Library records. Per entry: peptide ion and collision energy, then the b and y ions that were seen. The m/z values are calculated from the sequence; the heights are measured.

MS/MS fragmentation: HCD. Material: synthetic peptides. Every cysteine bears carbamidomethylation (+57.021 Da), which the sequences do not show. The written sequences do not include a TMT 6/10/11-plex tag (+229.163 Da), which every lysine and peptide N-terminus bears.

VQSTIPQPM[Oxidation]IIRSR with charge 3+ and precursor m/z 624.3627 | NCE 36
175.119: 189 y1 | 262.151: 54 y2
322.714: 54 y5 2+ | 329.239: 189 b1
418.252: 27 y3 | 444.758: 135 y7 2+
457.297: 135 b2 | 531.336: 54 y4
544.329: 135 b3 | 557.313: 135 y9 2+
645.377: 891 b4 | 707.895: 27 y12 2+
758.461: 999 b5 | 771.925: 27 y13 2+
848.984: 54 b13 2+ | 888.508: 108 y7
983.572: 162 b7 | 1113.620: 54 y9

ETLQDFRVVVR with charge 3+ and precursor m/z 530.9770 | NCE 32
175.119: 130 y1 | 359.213: 30 b1
373.256: 20 y3 | 388.250: 999 y6 2+
460.260: 50 b2 | 472.324: 50 y4
560.303: 20 b7 2+ | 573.345: 60 b3
609.838: 20 b8 2+ | 616.859: 20 y10 2+
659.372: 60 b9 2+ | 701.403: 30 b4
708.906: 70 b10 2+ | 816.430: 440 b5

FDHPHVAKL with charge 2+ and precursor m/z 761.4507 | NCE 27
377.239: 70 b1 | 447.292: 60 y6 2+
489.360: 70 y2 | 492.266: 999 b2
515.822: 60 y7 2+ | 560.397: 190 y3
573.335: 50 y8 2+ | 629.324: 609 b3
659.465: 100 y4 | 726.377: 50 b4
796.524: 180 y5 | 863.436: 60 b5
893.577: 579 y6 | 962.505: 90 b6
1030.636: 420 y7 | 1033.542: 40 b7
1145.663: 60 y8

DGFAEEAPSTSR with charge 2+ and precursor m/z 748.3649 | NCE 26
175.119: 270 y1 | 262.151: 60 y2
345.197: 719 b1 | 363.199: 30 y3
402.219: 130 b2 | 547.283: 280 y5
549.287: 290 b3 | 618.321: 999 y6
620.324: 210 b4 | 747.363: 340 y7
876.406: 140 y8 | 878.409: 789 b6
947.443: 220 y9 | 949.446: 609 b7
1094.511: 80 y10 | 1133.531: 50 b9
1151.533: 440 y11 | 1234.579: 50 b10
1321.611: 100 b11